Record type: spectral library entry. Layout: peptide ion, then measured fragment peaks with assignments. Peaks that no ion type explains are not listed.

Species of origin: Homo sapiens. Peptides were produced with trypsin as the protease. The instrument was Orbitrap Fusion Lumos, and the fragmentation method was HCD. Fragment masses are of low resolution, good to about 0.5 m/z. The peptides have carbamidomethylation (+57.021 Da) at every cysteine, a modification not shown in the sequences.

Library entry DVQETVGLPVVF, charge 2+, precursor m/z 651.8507
120.1 | 644 <immonium F>,
166.1 | 713 <y1>,
187.1 | 580 <a2>,
197.1 | 544 <b2-H2O>,
215.1 | 310 <b2>,
265.1 | 999 <y2>,
343.2 | 492 <b3>,
461.2 | 945 <y4>,
462.0 | 181 <y4 isotope>,
472.0 | 293 <b4>,
555.2 | 468 <b5-H2O>,
573.1 | 173 <b5>,
574.4 | 278 <y5>,
654.2 | 417 <b6-H2O>,
711.3 | 359 <b7-H2O>,
729.2 | 497 <b7>,
824.4 | 371 <b8-H2O>,
825.2 | 193 <b8-H2O isotope>,
842.4 | 424 <b8>,
843.2 | 191 <b8 isotope>
How sure: high, 99%